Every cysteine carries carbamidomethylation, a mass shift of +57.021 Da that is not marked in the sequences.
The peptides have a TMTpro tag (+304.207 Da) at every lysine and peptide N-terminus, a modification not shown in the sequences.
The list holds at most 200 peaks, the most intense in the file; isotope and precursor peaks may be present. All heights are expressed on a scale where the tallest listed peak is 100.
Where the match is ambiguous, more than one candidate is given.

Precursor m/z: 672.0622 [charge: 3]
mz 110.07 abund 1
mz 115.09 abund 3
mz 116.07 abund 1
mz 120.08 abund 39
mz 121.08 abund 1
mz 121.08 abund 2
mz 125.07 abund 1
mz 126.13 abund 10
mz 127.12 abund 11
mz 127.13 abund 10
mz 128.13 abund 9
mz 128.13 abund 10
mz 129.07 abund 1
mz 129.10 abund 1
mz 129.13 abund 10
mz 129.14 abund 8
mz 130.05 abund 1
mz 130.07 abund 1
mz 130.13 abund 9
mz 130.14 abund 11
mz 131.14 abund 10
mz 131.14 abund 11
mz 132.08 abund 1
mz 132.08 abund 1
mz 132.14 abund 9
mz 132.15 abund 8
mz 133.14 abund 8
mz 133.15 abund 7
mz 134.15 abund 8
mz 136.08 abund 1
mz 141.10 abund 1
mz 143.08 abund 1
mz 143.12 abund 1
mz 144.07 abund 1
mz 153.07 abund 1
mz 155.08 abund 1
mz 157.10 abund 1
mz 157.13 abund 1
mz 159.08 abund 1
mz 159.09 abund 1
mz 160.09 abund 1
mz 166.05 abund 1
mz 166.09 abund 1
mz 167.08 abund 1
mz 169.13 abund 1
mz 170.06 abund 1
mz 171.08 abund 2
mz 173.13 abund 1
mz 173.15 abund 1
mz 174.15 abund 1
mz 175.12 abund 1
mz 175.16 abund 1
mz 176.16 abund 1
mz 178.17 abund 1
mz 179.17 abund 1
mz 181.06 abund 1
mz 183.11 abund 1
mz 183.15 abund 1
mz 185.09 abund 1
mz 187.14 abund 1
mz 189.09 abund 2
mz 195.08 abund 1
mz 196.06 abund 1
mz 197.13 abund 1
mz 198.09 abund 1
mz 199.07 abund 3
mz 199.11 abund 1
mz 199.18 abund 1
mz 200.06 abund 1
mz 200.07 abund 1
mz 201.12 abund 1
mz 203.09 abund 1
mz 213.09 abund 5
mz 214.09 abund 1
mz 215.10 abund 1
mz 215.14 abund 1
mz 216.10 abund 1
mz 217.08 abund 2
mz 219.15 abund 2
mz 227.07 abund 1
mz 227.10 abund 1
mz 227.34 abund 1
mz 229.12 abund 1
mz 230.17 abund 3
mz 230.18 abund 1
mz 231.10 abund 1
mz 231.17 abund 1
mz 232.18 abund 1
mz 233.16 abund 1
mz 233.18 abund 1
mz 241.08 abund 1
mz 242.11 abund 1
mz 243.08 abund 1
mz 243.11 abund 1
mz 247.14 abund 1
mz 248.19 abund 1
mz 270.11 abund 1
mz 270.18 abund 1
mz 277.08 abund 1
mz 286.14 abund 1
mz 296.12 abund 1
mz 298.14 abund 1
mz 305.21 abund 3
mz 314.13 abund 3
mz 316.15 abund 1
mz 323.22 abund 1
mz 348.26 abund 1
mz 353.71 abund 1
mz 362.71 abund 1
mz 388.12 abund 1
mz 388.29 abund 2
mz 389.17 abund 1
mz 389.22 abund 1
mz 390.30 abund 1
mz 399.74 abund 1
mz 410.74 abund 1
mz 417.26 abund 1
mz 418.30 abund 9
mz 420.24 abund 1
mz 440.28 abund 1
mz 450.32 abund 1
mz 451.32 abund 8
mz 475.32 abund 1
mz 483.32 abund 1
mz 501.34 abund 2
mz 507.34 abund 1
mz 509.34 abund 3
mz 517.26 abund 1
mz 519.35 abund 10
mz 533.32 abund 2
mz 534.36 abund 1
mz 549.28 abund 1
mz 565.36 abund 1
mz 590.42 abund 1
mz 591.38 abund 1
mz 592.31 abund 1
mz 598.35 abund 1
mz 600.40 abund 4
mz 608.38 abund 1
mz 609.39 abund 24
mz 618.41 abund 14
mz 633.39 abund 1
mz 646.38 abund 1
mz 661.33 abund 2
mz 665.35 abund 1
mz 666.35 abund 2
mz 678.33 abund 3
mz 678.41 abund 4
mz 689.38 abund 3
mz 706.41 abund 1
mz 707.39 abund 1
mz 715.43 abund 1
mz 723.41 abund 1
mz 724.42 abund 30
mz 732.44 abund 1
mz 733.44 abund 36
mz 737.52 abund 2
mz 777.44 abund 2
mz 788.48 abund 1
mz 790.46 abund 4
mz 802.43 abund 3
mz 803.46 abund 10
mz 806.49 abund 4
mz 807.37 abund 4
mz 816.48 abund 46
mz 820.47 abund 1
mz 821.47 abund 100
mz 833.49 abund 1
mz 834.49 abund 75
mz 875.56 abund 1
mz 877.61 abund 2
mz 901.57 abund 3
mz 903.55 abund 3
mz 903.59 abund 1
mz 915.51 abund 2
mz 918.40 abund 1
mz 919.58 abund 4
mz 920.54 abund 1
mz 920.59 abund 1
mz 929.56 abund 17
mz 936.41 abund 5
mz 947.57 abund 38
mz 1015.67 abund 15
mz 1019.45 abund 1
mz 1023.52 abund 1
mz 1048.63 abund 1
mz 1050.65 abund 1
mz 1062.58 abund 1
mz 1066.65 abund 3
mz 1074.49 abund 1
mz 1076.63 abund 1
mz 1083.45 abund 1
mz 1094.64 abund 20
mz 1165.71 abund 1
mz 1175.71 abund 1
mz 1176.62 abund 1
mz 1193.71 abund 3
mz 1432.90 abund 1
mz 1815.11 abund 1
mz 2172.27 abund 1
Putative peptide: LTVDTIFVPN[+0.9840]TGK (0.99)
Molecular formula: C80[13C]14H154N16[15N]4O27 | Monoisotopic mass: 2013.1643 Da | Intensity explained: 85% | Source protein: Non-selective voltage-gated ion channel VDAC3 (Vdac3, Q9R1Z0) | Residues: 97-109 | Neutral mass: 2013.165 Da | Order not shown by the fragments: T11-G12
Labelled peaks:
y1: 451.32
y3: 609.39
y4: 724.42
y4^2: 362.71
y5: 821.47
y6: 920.54
b1: 418.30
b2: 519.35
b3: 618.41
b4: 733.44
b5: 834.49
b6: 947.57
b7: 1094.64
b8: 1193.71
y3-H2O: 591.38
y4-H2O: 706.41
y4-NH3: 707.39
y4-H2O^2: 353.71
y5-H2O: 803.46
b2-H2O: 501.34
b3-H2O: 600.40
b4-H2O: 715.43
b5-H2O: 816.48
b6-H2O: 929.56
b7-H2O: 1076.63
a1: 390.30
a3: 590.42
a5: 806.49
a6: 919.58
a7: 1066.65
a8: 1165.71
TG internal: 159.08
VP-CO internal: 169.13
TV-CO internal: 173.13
TV-H2O internal: 183.11
PN[+0.9840]-CO internal: 185.09
TI-CO internal: 187.14
DT-CO internal: 189.09
VP internal: 197.13
DT-H2O internal: 199.07
TV internal: 201.12
PN[+0.9840] internal: 213.09
VD internal: 215.10
TI internal: 215.14
DT internal: 217.08
FV-CO internal: 219.15
FV internal: 247.14
PN[+0.9840]T-H2O internal: 296.12
TVD-H2O internal: 298.14
PN[+0.9840]T internal: 314.13
TVD internal: 316.15
immonium F: 120.08
tag ion: 305.21
reporter ion: 126.13
reporter ion: 127.12
reporter ion: 127.13
reporter ion: 128.13
reporter ion: 128.13
reporter ion: 129.13
reporter ion: 129.14
reporter ion: 130.13
reporter ion: 130.14
reporter ion: 131.14
reporter ion: 131.14
reporter ion: 132.14
reporter ion: 132.15
reporter ion: 133.14
reporter ion: 133.15
reporter ion: 134.15
immonium F iso1: 121.08
PN[+0.9840] internal iso1: 214.09

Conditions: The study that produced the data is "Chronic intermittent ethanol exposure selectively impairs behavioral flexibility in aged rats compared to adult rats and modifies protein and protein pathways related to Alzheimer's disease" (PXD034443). Organism of origin: Rattus norvegicus. For digestion, trypsin was used. Recorded on Q Exactive HF.